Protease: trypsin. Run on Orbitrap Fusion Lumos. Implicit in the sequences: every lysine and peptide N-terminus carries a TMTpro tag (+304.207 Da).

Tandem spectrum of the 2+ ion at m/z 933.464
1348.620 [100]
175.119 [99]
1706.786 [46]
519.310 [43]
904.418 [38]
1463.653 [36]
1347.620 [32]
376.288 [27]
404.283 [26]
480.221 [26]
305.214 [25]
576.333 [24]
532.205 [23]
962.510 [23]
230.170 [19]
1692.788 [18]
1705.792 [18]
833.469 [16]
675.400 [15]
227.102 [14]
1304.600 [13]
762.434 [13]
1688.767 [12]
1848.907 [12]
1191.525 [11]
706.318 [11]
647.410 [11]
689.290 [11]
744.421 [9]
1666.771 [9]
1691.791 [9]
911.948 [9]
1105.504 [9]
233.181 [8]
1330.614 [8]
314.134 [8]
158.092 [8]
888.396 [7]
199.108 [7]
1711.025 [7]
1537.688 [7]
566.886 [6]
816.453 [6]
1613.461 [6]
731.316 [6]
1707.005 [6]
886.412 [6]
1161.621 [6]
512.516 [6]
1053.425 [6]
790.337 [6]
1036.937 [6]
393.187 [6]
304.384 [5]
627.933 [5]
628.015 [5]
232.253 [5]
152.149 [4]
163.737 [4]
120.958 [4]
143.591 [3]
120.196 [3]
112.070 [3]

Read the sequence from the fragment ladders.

The neutral mass is 1864.913 Da for the 2+ precursor at m/z 933.464.

y series, read from the C-terminus, beginning at water plus a proton (19.018):
y1 175.119: +156.101 = R
y? 393.187: +218.068 = perhaps A + M(+15.99), or M + S (order unknown)
y? 480.221: +87.034 = S
y? 706.318: +226.097 = perhaps E + P (order unknown)
y? 904.418: +198.100 = perhaps P + T (order unknown)
y? 1191.525: +287.107 = perhaps T + W (order unknown)
y? 1347.620: +156.095 = perhaps R, or G + V (order unknown)
Beyond the last y ion, up to the whole peptide (MH+): 518.30 = perhaps D + V, after taking off the terminal +304.21 (order unknown)

The b series is read from the N-terminus and starts from a proton (1.007):
b1 404.283: +403.276 = V with the terminal +304.21
b2 519.310: +115.027 = D
b3 576.333: +57.023 = G
b4 675.400: +99.067 = V
b5 762.434: +87.034 = S
b6 833.469: +71.035 = A
b7 962.510: +129.041 = E
b? 1691.791: +729.281 = a gap (residues unknown)
Whole peptide (MH+, less water) minus the last b ion: 156.12 = R

The steps fix VDGVSAE[gap 198.100][gap 226.097]S[gap 218.068]R, where a mass stands for residues that they leave open.

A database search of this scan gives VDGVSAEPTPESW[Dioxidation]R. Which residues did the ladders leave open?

Gap 198.100 -> PT (198.100)
Gap 226.097 -> PE (226.095)
Gap 218.068 -> W[Dioxidation] (218.069)
Whole peptide: calculated 1864.913 Da, measured 1864.913.

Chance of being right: 90%
Annotation: {"175.119": "y(1)", "393.187": "y(2)", "480.221": "y(3)", "706.318": "y(5)", "904.418": "y(7)", "1191.525": "y(10)", "1347.620": "y(12)", "404.283": "b(1)", "519.310": "b(2)", "576.333": "b(3)", "675.400": "b(4)", "762.434": "b(5)", "833.469": "b(6)", "962.510": "b(7)", "1691.791": "b(13)", "158.092": "y(1)-NH3", "689.290": "y(5)-NH3", "790.337": "y(6)-NH3", "886.412": "y(7)-H2O", "744.421": "b(5)-H2O", "376.288": "a(1)", "199.108": "PT internal", "227.102": "EP internal", "314.134": "PES internal", "532.205": "PESW[Dioxidation] internal", "305.214": "cleaved tag"}